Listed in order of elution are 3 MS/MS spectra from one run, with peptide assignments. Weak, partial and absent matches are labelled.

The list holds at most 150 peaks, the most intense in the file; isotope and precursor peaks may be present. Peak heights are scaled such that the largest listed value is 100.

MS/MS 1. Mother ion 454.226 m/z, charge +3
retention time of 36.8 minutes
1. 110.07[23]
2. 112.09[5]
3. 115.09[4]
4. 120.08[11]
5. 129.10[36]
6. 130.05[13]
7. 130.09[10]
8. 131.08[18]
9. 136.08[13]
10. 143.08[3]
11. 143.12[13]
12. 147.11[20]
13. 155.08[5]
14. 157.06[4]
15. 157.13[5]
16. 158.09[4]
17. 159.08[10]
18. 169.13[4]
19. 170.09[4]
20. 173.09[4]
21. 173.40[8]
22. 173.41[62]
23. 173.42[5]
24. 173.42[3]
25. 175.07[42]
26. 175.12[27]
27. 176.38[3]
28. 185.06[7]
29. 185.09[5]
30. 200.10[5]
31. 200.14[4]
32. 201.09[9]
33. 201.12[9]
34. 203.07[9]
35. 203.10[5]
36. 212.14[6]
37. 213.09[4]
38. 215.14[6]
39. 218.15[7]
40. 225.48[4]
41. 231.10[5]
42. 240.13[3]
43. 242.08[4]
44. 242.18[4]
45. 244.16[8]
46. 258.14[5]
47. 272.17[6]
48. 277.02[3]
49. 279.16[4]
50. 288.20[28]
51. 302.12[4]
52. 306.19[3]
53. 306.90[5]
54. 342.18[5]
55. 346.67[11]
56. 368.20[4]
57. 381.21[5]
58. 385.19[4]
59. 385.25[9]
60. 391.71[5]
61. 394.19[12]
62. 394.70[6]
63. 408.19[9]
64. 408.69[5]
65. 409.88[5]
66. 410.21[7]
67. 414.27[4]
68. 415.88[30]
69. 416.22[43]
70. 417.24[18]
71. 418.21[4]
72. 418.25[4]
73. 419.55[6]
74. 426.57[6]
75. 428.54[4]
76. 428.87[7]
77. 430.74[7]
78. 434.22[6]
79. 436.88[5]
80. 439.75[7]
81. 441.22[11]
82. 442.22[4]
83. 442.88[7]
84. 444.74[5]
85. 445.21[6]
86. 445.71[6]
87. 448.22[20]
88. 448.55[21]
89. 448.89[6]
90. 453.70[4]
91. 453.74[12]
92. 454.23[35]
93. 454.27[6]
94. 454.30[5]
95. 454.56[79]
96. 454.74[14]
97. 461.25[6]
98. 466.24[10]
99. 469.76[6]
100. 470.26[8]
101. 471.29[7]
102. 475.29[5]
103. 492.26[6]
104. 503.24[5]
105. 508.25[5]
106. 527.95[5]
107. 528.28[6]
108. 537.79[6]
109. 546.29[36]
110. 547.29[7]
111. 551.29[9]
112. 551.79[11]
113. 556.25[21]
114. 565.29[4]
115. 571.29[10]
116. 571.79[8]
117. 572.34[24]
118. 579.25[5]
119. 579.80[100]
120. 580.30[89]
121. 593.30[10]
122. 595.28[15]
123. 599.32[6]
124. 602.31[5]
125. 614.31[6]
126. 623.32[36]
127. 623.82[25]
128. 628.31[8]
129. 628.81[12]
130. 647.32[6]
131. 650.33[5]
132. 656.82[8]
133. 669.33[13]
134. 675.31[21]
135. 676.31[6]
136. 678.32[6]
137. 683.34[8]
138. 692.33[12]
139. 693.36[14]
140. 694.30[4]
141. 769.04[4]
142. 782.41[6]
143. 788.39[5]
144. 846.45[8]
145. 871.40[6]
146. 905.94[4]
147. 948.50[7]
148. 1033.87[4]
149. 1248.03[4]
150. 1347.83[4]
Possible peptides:
#1 DSGYRVHEELR 0.99
Formula: C57H89N19O20 | Protein match: Neutral alpha-glucosidase AB (GANAB, Q14697) | Order not shown by the fragments: none
Marked peaks: [(175.12, "y1"), (288.20, "y2"), (417.24, "y3"), (546.29, "y4"), (683.34, "y5"), (342.18, "y5^2"), (782.41, "y6"), (391.71, "y6^2"), (469.76, "y7^2"), (551.29, "y8^2"), (579.80, "y9^2"), (623.32, "y10^2"), (415.88, "y10^3"), (203.07, "b2"), (579.25, "b5"), (678.32, "b6"), (408.19, "b7^2"), (158.09, "y1-NH3"), (461.25, "y7-NH3^2"), (571.29, "y9-NH3^2"), (614.31, "y10-H2O^2"), (185.06, "b2-H2O"), (242.08, "b3-H2O"), (175.07, "a2"), (650.33, "a6"), (448.22, "prec-H2O^3"), (454.23, "prec^3"), (110.07, "imm. H"), (112.09, "imm. R-NH3"), (136.08, "imm. Y"), (408.69, "b7^2 M+1"), (416.22, "y10^3 M+1"), (418.25, "y3 M+1"), (448.55, "prec-H2O^3 M+1"), (448.89, "prec-H2O^3 M+2"), (547.29, "y4 M+1"), (551.79, "y8^2 M+1"), (571.79, "y9-NH3^2 M+1"), (580.30, "y9^2 M+1"), (623.82, "y10^2 M+1")]

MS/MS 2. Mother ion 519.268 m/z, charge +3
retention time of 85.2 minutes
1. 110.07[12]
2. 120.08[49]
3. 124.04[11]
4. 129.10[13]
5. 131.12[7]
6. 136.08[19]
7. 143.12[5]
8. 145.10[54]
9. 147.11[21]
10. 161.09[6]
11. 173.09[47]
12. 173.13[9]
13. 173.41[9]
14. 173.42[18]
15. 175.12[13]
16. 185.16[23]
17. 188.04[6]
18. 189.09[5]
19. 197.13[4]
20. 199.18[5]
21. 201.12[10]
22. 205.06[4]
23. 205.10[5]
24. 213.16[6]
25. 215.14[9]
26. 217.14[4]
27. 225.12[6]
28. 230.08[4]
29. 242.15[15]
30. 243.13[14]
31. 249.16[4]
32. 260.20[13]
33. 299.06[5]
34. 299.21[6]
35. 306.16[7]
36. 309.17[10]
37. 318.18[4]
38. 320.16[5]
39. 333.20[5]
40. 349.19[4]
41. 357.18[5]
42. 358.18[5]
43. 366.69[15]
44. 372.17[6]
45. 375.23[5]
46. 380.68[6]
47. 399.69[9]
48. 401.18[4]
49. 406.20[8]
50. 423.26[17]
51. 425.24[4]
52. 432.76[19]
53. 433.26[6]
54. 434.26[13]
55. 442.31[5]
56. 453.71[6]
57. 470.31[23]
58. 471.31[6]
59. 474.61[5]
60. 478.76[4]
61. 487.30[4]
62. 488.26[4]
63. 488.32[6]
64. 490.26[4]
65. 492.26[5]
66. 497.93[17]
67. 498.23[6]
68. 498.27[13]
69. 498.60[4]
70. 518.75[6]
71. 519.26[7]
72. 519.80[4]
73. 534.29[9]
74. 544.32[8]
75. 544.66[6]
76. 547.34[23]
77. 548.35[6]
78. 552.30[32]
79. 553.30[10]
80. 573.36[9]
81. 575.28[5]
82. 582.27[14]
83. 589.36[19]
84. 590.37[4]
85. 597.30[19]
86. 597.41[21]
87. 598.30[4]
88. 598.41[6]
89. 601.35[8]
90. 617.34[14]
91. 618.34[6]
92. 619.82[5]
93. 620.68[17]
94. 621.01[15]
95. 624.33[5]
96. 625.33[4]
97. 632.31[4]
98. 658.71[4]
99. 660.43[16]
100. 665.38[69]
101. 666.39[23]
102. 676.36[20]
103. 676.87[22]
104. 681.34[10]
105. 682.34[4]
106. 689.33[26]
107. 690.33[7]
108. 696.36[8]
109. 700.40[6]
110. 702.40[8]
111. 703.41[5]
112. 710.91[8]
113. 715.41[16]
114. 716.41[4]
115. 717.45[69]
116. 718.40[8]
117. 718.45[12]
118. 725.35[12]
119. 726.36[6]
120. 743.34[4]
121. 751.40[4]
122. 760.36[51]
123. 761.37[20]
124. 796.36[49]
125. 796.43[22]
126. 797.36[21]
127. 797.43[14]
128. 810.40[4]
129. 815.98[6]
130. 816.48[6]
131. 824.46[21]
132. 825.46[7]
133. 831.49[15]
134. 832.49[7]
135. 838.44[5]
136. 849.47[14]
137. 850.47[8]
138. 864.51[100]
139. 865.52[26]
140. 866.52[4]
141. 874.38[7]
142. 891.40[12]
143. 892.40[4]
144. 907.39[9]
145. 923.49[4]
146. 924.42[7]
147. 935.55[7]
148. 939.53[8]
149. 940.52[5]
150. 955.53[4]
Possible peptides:
#1 GM[Oxidation]LK[Methyl]DNAMLEYLK 0.75
#2 GM[Oxidation]LKD[Methyl]NAMLEYLK 0.10
The doubt is over which residue is modified.
Protein match: Ezrin (EZR, P15311)
Marked peaks, taking the likeliest candidate: [(147.11, "y1"), (260.20, "y2"), (423.26, "y3"), (552.30, "y4"), (665.38, "y5"), (333.20, "y5^2"), (796.43, "y6"), (619.82, "y10^2"), (676.36, "y11^2"), (205.06, "b2"), (575.28, "b5"), (689.33, "b6"), (760.36, "b7"), (380.68, "b7^2"), (891.40, "b8"), (129.10, "y1-H2O"), (534.29, "y4-H2O"), (625.33, "b6-CH4SO"), (696.36, "b7-CH4SO"), (743.34, "b7-NH3"), (372.17, "b7-NH3^2"), (874.38, "b8-NH3"), (497.93, "prec-CH4SO^3"), (406.20, "int(LEY)"), (136.08, "imm. Y"), (498.27, "prec-CH4SO^3 M+1"), (498.60, "prec-CH4SO^3 M+2"), (553.30, "y4 M+1"), (666.39, "y5 M+1"), (676.87, "y11^2 M+1"), (690.33, "b6 M+1"), (761.37, "b7 M+1"), (797.43, "y6 M+1"), (892.40, "b8 M+1")]

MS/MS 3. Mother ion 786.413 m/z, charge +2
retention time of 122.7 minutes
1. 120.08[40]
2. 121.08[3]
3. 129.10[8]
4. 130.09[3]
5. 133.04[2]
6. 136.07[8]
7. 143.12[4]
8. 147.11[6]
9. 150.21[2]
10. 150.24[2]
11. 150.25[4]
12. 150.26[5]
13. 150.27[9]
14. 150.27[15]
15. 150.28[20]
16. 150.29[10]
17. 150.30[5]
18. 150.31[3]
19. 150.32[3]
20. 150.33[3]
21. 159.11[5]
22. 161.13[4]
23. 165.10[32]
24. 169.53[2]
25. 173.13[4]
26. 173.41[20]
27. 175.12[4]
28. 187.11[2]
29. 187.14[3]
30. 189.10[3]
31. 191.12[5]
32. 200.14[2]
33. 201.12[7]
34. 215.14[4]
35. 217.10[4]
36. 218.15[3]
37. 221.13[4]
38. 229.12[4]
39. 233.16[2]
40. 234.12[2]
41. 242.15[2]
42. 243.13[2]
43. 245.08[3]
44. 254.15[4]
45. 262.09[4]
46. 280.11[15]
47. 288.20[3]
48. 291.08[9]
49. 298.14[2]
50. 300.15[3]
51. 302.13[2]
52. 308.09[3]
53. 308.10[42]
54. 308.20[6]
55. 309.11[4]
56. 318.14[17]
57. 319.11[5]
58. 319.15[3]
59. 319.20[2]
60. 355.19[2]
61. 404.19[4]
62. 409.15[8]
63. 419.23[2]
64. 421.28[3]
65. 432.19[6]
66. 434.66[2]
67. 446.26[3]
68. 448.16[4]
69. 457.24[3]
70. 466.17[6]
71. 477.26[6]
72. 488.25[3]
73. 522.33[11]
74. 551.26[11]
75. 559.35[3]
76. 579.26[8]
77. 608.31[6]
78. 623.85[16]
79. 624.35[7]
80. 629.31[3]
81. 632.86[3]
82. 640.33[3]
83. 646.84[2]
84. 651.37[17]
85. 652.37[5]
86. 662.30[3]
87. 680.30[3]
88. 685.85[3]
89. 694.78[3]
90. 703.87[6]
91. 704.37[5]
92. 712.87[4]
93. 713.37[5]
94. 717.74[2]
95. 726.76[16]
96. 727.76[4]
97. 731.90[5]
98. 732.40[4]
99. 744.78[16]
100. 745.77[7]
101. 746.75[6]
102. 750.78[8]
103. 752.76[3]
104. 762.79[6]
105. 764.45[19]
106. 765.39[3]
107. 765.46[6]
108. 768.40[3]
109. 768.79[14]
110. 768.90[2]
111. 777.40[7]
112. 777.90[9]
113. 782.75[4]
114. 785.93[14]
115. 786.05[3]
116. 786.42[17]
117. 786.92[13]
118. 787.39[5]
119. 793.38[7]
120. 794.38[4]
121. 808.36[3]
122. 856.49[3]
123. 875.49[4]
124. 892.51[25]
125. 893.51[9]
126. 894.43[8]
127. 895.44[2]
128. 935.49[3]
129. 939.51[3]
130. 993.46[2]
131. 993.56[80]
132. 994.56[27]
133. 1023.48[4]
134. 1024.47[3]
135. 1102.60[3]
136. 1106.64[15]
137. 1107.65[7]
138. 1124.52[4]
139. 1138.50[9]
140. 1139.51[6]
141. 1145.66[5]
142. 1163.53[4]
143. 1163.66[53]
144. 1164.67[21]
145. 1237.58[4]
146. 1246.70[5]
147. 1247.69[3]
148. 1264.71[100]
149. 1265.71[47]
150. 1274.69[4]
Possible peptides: none found

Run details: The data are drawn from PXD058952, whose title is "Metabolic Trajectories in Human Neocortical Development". Organism: Homo sapiens. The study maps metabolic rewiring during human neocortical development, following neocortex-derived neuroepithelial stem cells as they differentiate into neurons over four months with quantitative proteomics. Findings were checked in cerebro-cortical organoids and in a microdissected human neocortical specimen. The proteins were cleaved with trypsin. The instrument was Orbitrap Fusion, and the fragmentation method was HCD.